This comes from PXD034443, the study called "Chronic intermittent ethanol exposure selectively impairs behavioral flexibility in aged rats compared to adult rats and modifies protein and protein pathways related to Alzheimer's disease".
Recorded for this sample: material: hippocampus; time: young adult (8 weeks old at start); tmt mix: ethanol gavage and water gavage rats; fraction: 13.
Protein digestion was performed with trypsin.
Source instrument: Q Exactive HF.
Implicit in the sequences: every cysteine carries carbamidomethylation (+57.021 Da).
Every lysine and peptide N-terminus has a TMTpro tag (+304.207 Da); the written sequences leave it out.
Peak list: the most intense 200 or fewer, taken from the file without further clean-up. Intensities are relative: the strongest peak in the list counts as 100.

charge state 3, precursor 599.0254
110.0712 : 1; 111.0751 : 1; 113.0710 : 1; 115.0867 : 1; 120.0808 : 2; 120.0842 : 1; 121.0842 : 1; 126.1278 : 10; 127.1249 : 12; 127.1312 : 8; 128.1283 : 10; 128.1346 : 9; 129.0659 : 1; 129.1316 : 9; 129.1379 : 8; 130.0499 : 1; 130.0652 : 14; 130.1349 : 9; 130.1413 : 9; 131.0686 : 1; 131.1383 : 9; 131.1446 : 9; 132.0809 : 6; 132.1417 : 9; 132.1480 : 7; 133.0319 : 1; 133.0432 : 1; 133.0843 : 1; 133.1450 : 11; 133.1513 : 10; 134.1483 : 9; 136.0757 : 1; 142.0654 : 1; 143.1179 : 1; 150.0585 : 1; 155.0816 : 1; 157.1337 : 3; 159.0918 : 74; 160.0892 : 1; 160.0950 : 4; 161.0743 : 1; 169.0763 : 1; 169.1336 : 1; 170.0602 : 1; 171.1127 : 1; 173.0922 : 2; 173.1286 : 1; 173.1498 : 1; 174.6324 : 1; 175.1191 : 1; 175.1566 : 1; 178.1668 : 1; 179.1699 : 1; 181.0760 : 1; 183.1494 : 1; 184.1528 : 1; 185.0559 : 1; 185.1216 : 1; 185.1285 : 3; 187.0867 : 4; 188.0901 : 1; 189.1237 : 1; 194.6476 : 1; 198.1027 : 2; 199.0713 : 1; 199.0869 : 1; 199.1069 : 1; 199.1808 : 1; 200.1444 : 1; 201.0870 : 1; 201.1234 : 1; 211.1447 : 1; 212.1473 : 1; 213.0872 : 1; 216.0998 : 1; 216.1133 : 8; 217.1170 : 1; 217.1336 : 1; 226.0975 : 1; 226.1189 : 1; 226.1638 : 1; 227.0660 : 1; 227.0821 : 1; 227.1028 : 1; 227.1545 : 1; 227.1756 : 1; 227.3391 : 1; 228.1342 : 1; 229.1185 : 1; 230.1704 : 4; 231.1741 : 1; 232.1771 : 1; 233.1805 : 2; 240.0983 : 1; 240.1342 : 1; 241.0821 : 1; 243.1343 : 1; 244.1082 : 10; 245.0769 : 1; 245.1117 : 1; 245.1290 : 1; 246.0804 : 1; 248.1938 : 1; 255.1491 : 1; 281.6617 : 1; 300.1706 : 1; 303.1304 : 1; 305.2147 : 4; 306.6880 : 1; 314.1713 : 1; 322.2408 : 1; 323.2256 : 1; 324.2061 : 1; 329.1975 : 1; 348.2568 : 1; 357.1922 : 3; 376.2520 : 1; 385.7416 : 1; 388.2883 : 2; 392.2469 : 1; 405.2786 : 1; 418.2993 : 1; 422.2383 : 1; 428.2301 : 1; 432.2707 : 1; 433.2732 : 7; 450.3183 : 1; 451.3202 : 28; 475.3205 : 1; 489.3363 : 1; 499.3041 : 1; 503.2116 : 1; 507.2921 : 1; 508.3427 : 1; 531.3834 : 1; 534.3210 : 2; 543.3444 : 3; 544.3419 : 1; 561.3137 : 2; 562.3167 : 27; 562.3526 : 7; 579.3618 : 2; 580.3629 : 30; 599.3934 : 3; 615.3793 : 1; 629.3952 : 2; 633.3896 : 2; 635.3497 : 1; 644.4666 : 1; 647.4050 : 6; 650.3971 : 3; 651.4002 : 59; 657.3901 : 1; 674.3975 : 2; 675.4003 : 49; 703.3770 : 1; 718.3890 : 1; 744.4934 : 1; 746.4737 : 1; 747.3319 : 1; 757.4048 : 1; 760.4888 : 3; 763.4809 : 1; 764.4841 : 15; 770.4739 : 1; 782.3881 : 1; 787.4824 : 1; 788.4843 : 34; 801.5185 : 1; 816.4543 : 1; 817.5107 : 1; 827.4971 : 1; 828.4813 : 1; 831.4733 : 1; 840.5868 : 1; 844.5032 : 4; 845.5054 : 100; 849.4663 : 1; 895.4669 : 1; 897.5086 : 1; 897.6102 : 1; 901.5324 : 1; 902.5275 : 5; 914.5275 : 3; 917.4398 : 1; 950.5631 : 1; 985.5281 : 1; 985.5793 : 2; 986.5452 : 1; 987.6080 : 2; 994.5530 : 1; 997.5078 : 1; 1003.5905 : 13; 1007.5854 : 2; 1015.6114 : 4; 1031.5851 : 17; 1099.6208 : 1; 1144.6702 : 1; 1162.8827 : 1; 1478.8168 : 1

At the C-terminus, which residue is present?
K (lysine).

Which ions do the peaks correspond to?
mz,ion
451.32,y1 +K
226.16,y1^2
580.36,y2 +E
651.40,y3 +A
764.48,y4 +L
950.56,y5 +W
1007.59,y6 +G
433.27,b1 +Q
562.32,b2 +E
675.40,b3 +L
788.48,b4 +L
845.51,b5 +G
1031.59,b6 +W
1144.67,b7 +L
562.35,y2-18
633.39,y3-18
746.47,y4-18
657.39,b3-18
770.47,b4-18
827.50,b5-18
828.48,b5-17
405.28,a1
534.32,a2
647.41,a3
760.49,a4
817.51,a5
1003.59,a6
143.12,LG-28 internal
157.13,LA-28 internal
171.11,LG internal
173.09,AE-28 internal
185.13,LA internal
199.18,LL-28 internal
201.09,AE internal
216.11,GW-28 internal
227.18,LL internal
243.13,EL internal
244.11,GW internal
300.17,WL internal
314.17,LAE internal
357.19,LGW internal
428.23,GWLA internal
159.09,immonium W
305.21,whole tag
126.13,reporter ion
127.12,reporter ion
127.13,reporter ion
128.13,reporter ion
128.13,reporter ion
129.13,reporter ion
129.14,reporter ion
130.13,reporter ion
130.14,reporter ion
131.14,reporter ion
131.14,reporter ion
132.14,reporter ion
132.15,reporter ion
133.15,reporter ion
133.15,reporter ion
134.15,reporter ion
160.10,immonium W isotope
217.12,GW-28 internal isotope
245.11,GW internal isotope

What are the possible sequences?
QELLGWLAEK
Confidence in the match: very strong

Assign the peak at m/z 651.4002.
The m/z 651.4002 peak is y3, meaning the last 3 residues (AEK), charge 1+.

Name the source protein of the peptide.
Cytoskeleton-associated protein 5 (Ckap5, A0A8I6ALB1), residues 996 to 1005.

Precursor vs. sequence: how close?
The computed m/z is 599.0252; the error is therefore +0.4 ppm.

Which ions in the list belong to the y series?
y1, y2, y3, y4, y5 and y6.